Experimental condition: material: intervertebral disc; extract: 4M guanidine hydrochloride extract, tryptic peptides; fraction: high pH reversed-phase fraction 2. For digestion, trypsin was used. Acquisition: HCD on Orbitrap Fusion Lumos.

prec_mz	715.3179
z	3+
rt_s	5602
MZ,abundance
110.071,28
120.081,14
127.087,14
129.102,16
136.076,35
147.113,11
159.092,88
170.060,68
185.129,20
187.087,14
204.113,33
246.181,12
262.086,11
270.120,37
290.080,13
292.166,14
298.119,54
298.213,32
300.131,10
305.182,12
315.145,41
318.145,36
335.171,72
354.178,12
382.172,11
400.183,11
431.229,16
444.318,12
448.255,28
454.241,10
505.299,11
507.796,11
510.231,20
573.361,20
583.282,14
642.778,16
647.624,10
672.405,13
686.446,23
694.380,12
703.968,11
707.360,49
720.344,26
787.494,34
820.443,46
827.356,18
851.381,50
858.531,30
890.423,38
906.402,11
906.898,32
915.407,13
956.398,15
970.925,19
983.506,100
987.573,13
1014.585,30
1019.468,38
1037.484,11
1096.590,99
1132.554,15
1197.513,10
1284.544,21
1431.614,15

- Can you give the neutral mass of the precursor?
  M = (m/z − 1.00728) × 3 = 2142.932 Da.

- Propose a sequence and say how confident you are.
  1. WQQGNVFSC(cam)SVMHEALHN, probability 0.99

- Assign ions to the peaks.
  m/z 110.071: imm. H
m/z 120.081: imm. F
m/z 159.092: imm. W
m/z 270.120: y2
m/z 298.119: b2-NH3
m/z 300.131: int(QGN)
m/z 315.145: b2
m/z 454.241: y4
m/z 583.282: y5
m/z 642.778: y11++
m/z 720.344: y6
m/z 851.381: y7
m/z 906.402: y16-H2O++
m/z 906.898: y16-NH3++
m/z 915.407: y16++
m/z 970.925: y17-NH3++
m/z 1019.468: y9-H2O
m/z 1037.484: y9
m/z 1197.513: y10
m/z 1284.544: y11
m/z 1431.614: y12

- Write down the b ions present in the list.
  b2.

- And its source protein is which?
  Immunoglobulin gamma-1 heavy chain (P0DOX5), residues 419 to 436; the same sequence is also encoded elsewhere (other genes: 2).

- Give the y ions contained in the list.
  y2, y4, y5, y6, y7, y9, y10, y11, y12 and y16.

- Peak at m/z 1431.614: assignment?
  Ion: y12. m/z: 1431.614. Corresponds to the last 12 residues (FSCSVMHEALHN), charge 1+.